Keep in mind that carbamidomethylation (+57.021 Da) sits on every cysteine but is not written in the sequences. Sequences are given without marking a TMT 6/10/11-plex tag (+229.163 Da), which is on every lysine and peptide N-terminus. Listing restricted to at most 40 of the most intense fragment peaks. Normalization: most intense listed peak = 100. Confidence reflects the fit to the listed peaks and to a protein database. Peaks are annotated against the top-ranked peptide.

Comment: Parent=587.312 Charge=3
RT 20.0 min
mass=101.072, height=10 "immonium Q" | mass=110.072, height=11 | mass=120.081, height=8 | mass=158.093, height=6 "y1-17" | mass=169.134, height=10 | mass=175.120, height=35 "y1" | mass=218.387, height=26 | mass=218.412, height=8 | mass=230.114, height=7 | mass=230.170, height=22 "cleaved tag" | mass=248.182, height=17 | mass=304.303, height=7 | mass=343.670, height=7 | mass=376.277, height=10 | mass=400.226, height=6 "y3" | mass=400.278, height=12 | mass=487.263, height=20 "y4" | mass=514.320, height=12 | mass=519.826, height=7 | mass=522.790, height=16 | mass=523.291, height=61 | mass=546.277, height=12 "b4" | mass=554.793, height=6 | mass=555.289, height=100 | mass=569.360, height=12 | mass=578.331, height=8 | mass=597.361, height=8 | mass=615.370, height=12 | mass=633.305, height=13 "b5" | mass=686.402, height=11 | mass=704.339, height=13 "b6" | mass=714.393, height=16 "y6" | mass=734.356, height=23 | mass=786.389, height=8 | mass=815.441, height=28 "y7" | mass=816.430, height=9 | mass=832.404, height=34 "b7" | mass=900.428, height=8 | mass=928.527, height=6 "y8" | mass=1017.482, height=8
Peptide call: GSGDSAQITQVSPQR (confident, 99%)
Modified residues: only the fixed ones
Chemical formula: C69[13C]4H123N22[15N]O27
Theoretical neutral mass: 1758.9063 Da
Backbone bonds with an ion: 9 of 14
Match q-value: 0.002
Protein match: Integrin beta-3 (Itgb3, Q8R2H2)
Protein positions: 98-112
Protein's organism: Rattus norvegicus
Measured neutral mass: 1758.914 Da

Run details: The sample originates from Rattus norvegicus. The sample: material: adenohypophysis; multiplexed conditions: negative control and GnRH (gonadorelin) treated. Proteins were subjected to digestion with trypsin. Mass spectrometer: Q Exactive HF. Fragmentation method: HCD.